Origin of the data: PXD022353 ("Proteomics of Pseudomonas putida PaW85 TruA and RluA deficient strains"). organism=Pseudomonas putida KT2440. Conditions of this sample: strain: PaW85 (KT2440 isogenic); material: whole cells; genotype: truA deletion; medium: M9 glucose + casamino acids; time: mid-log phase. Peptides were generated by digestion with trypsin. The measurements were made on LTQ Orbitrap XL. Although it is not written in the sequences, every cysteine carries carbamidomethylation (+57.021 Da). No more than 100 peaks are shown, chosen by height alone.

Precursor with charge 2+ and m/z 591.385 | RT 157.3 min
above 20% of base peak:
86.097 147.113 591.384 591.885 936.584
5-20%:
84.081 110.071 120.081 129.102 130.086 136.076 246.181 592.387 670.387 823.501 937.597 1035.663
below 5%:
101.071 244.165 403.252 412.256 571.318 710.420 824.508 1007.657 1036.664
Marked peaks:
147.113 y1
246.181 y2
710.420 b6
823.501 b7
412.256 b7^2
936.584 b8
1035.663 b9
129.102 y1-18
130.086 y1-17
403.252 b7-18^2
1007.657 a9
591.384 prec^2
84.081 imm K-17
86.097 imm L/I
591.885 prec^2 13C
592.387 prec^2 13C2
824.508 b7 13C
1036.664 b9 13C
Sequence: ERLPLTLLVK (prob. 90%)
Molecular formula: C55H100N14O14
Calculated monoisotopic mass: 1180.7543 Da
Bond coverage: 4 of 9
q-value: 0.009
Taxon: Pseudomonas putida
Observed mass: 1180.755 Da
Order taken from the database: E1-T6